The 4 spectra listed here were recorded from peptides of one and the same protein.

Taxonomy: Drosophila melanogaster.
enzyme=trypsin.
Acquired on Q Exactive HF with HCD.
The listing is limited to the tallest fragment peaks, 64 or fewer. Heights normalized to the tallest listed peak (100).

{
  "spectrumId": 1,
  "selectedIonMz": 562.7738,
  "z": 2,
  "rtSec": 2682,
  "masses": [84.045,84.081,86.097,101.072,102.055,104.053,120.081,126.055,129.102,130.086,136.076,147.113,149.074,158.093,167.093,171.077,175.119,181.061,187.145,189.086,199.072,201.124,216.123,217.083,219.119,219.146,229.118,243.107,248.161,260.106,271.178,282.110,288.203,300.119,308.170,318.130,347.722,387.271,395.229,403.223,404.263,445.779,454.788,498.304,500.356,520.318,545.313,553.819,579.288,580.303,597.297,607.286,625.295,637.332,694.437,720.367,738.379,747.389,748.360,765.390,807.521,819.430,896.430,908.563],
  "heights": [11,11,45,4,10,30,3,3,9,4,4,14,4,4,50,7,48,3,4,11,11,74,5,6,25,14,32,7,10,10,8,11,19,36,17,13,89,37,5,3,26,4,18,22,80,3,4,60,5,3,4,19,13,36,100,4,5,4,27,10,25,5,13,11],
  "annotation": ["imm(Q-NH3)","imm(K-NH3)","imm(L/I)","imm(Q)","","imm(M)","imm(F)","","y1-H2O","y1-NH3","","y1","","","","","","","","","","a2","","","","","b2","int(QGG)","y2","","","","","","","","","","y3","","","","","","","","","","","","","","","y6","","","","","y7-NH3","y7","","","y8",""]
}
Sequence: DLMQGGQFTK (0.99)

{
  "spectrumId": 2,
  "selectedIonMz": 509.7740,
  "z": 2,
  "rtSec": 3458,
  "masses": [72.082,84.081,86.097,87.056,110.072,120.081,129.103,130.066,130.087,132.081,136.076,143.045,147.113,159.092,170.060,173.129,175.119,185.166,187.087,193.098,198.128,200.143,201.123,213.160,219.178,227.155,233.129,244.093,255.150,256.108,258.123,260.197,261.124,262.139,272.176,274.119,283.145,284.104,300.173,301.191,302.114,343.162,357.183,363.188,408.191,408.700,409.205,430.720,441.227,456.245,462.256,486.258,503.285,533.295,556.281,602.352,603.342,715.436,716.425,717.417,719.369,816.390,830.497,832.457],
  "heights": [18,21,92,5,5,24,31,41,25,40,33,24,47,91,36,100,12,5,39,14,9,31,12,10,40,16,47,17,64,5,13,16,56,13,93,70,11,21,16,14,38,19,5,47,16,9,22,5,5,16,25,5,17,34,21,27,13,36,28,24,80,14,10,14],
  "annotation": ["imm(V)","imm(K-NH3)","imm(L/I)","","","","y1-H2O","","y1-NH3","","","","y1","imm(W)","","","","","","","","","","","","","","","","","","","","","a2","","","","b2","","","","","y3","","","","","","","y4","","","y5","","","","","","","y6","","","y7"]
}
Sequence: WLWAVSEK (0.99)

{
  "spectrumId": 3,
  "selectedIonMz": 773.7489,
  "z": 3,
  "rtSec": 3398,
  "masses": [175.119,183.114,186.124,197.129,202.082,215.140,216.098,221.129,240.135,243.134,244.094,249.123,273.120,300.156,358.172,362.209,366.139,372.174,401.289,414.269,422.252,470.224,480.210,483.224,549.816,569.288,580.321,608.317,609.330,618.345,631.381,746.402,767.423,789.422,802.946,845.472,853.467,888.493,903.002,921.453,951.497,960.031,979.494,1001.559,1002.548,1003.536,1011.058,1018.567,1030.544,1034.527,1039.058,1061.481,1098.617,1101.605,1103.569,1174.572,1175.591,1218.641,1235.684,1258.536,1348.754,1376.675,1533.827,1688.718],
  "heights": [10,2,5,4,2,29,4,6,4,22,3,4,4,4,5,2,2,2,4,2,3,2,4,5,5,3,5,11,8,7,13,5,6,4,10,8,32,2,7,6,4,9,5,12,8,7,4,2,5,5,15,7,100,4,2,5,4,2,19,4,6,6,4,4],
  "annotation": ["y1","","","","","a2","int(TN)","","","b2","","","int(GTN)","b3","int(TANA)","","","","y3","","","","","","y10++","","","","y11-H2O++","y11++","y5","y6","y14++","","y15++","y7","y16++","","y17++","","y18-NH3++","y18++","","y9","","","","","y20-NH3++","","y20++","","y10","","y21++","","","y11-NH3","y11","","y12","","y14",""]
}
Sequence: LEGTNVTANALHPGVVDTEIIR (0.99)

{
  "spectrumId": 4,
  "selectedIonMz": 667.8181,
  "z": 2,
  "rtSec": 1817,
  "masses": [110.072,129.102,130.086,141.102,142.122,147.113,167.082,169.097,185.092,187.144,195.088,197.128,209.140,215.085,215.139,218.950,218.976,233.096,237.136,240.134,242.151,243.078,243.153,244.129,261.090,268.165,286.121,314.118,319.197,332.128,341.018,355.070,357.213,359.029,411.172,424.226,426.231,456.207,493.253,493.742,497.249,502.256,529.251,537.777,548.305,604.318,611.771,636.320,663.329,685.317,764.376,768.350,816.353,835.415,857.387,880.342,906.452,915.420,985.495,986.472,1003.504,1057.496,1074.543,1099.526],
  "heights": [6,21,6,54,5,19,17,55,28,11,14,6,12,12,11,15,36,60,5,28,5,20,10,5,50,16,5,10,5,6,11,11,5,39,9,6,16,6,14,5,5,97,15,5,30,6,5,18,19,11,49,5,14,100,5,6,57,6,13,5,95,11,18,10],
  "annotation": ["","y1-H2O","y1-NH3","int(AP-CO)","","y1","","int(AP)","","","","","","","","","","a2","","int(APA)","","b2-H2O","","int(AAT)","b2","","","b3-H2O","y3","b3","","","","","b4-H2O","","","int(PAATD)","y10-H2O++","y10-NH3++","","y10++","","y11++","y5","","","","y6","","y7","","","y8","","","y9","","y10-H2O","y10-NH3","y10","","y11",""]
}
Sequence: EMAPAATDTQTAK (0.99)

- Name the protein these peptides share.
  NADP-retinol dehydrogenase (CG30491;CG30495, Q7JUS1).

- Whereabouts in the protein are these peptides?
  DLMQGGQFTK (30-39), LEGTNVTANALHPGVVDTEIIR (224-245), EMAPAATDTQTAK (301-313), WLWAVSEK (314-321).

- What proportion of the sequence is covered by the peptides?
  In residues: 53 of 331, or 16%.